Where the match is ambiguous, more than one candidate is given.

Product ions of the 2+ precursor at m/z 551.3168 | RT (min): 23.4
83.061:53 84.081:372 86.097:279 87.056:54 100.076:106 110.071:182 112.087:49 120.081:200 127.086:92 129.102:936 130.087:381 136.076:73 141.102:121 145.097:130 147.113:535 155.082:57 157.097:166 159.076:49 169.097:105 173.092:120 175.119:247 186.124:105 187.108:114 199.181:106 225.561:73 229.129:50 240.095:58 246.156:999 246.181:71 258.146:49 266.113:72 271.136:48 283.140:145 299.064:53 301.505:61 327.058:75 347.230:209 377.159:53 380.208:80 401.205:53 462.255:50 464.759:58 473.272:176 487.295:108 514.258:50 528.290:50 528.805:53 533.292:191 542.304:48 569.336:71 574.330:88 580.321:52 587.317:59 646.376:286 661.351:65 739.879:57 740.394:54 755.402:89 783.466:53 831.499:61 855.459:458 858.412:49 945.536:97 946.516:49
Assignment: GVNK[Carbamidomethyl]LADTVK
P(correct): 90%
PTMs: carbamidomethylation on K4
Explained intensity: 47%
Backbone bonds with an ion: 8 of 9
Source protein: Chaperonin GroEL (groL, A0ABY6IDB0)
Protein positions: 18-27
Residues whose order the peaks leave open: G1-V2
What each peak is:
83.061 53 none
84.081 372 Imm-K-NH3
86.097 279 Imm-L/I
87.056 54 Imm-N
100.076 106 none
110.071 182 none
112.087 49 none
120.081 200 none
127.086 92 none
129.102 936 a2
130.087 381 y1-NH3
136.076 73 none
141.102 121 none
145.097 130 none
147.113 535 y1
155.082 57 none
157.097 166 b2
159.076 49 none
169.097 105 none
173.092 120 none
175.119 247 none
186.124 105 none
187.108 114 none
199.181 106 none
225.561 73 none
229.129 50 none
240.095 58 none
246.156 999 none
246.181 71 y2
258.146 49 y5-H2O++
266.113 72 none
271.136 48 b3
283.140 145 none
299.064 53 none
301.505 61 none
327.058 75 none
347.230 209 y3
377.159 53 none
380.208 80 none
401.205 53 internal LADT
462.255 50 y4
464.759 58 y8-NH3++
473.272 176 y8++
487.295 108 none
514.258 50 none
528.290 50 none
528.805 53 none
533.292 191 y5
542.304 48 p-H2O++
569.336 71 b5
574.330 88 none
580.321 52 none
587.317 59 none
646.376 286 y6
661.351 65 none
739.879 57 none
740.394 54 none
755.402 89 b7
783.466 53 none
831.499 61 y7
855.459 458 none
858.412 49 none
945.536 97 y8
946.516 49 none

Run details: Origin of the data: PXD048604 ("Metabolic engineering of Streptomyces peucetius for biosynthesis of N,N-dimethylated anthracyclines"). Organism(s): Streptomyces peucetius subsp. caesius. Proteolytic enzyme: trypsin. For these measurements the instrument was Q Exactive HF and fragmentation was done by HCD.